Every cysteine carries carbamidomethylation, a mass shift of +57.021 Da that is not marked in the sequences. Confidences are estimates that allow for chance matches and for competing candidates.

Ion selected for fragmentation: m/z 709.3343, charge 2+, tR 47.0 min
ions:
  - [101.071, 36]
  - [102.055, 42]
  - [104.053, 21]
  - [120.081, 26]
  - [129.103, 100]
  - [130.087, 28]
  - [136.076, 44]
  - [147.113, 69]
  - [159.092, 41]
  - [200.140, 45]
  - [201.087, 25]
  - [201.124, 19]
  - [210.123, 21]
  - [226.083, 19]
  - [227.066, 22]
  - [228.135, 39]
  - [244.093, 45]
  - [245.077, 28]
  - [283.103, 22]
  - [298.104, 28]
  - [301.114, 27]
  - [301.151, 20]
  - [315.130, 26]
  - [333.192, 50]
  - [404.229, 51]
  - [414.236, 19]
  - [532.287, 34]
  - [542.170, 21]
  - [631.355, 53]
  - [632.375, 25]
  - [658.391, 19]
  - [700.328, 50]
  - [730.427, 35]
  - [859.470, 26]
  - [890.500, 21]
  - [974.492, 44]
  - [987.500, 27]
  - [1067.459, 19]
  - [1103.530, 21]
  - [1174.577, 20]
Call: QDAEDEVVQAWK
Assignment confidence: firm, 99%
Modifications: none
Molecular formula: C61H92N16O23
Monoisotopic mass: 1416.6521 Da
Precursor mass error: +1.4 ppm
Explained intensity: 77%
Bond coverage: 10 of 11
Source protein: Spectrin beta chain (LOC116290061, A0A6P8HCV3)
Protein positions: 1928-1939
Order taken from the database: Q1-D2
Ions assigned:
| m/z | ion |
|---|---|
| 147.113 | y1+ |
| 333.192 | y2+ |
| 404.229 | y3+ |
| 532.287 | y4+ |
| 631.355 | y5+ |
| 730.427 | y6+ |
| 859.470 | y7+ |
| 974.492 | y8+ |
| 1103.530 | y9+ |
| 1174.577 | y10+ |
| 244.093 | b2+ |
| 315.130 | b3+ |
| 129.103 | y1-H2O+ |
| 130.087 | y1-NH3+ |
| 226.083 | b2-H2O+ |
| 227.066 | b2-NH3+ |
| 298.104 | b3-NH3+ |
| 542.170 | b5-NH3+ |
| 1067.459 | b10-H2O+ |
| 101.071 | a1+ |
| 700.328 | parent-H2O++ |
| 200.140 | int. VQ-CO |
| 201.087 | int. AE |
| 228.135 | int. VQ |
| 245.077 | int. ED |
| 102.055 | Imm-E |
| 159.092 | Imm-W |

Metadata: Sampled organism(s): Actinia fragacea. Experimental condition: extract: SDT buffer protein extract, trypsin digest. Digestion: trypsin. For these measurements the instrument was Q Exactive HF and fragmentation was done by HCD.